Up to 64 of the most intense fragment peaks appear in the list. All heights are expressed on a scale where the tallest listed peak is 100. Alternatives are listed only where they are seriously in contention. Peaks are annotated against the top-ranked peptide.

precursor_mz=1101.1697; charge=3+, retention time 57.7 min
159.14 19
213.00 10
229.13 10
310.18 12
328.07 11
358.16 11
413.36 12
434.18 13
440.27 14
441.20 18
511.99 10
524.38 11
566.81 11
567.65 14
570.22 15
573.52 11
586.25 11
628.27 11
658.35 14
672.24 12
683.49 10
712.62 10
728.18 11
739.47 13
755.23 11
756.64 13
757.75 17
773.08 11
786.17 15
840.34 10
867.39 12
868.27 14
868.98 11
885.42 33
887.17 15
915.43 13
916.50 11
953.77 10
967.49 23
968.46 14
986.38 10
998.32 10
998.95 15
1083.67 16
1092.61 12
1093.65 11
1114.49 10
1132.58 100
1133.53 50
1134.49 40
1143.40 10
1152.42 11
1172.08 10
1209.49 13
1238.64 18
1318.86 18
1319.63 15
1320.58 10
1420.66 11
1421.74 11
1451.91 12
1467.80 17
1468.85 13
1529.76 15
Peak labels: 434.18 (y4) | 1132.58 (y10) | 566.81 (y10^2+) | 1318.86 (y11 +W) | 1152.42 (y20^2+) | 586.25 (b5) | 885.42 (b8 +AEV) | 658.35 (y6-H2O) | 1114.49 (y10-H2O) | 1529.76 (y13-H2O) | 328.07 (b3-NH3) | 440.27 (b4-H2O) | 441.20 (b4-NH3) | 1420.66 (b13-H2O) | 867.39 (y15^2+ or b8-H2O) | 159.14 (Imm-W) | 1421.74 (b13-H2O iso1)
Assignment: QESLQAEVIPDPMEGEQTWPTEEELSEAK with an M+1 precursor
Posterior probability: 0.50
Other contenders: QESLQAEVIPDPMEGEQ(deam)TWPTEEELSEAK 0.30
The 1 Da shift has two readings: isotope or deamidation.
Measured neutral mass: 3300.487 Da (M+1 peak)

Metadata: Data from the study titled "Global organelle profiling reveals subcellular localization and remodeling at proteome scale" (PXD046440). Species listed for the study: Homo sapiens and Human coronavirus OC43. Experimental condition: strain: HEK293; material: cells. Proteolytic enzyme: trypsin. MS2 spectra: HCD, acquired on Orbitrap Fusion Lumos. MS2 resolution: low (0.5 m/z tolerance).